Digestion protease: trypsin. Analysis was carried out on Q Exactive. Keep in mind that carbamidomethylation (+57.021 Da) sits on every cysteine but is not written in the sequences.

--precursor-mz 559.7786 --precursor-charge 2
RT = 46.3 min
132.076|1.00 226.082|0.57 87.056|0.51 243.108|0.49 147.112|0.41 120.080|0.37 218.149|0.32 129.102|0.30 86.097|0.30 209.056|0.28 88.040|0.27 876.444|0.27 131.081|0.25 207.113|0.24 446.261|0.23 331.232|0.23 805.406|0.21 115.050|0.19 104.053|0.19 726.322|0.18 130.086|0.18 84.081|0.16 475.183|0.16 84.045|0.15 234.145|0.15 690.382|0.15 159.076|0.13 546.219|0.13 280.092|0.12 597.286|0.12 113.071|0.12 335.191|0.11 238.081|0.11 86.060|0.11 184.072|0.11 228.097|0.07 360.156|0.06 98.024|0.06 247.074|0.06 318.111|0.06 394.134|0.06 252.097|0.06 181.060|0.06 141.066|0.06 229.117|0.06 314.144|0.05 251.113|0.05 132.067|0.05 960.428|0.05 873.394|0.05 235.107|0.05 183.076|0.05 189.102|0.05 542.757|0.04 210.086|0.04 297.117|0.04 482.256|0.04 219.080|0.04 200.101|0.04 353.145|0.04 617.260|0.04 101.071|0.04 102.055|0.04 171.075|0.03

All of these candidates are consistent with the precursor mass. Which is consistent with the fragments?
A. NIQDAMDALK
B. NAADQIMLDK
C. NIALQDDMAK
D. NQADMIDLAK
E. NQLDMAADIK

D fits best.

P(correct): 99%
What each peak is:
* 226.082 = b2-NH3
* 87.056 = a1
* 243.108 = b2
* 147.112 = y1
* 218.149 = y2
* 129.102 = y1-H2O
* 86.097 = Imm-L/I
* 88.040 = Imm-D
* 876.444 = y8
* 446.261 = y4
* 331.232 = y3
* 805.406 = y7
* 104.053 = Imm-M
* 130.086 = y1-NH3
* 84.081 = Imm-K-NH3
* 475.183 = internal DMID
* 84.045 = Imm-Q-NH3
* 690.382 = y6
* 360.156 = internal DMI
* 247.074 = internal DM
* 318.111 = internal ADM
* 229.117 = internal ID
* 314.144 = b3
* 297.117 = b3-NH3
* 219.080 = internal DM-CO
* 200.101 = internal QA
* 101.071 = Imm-Q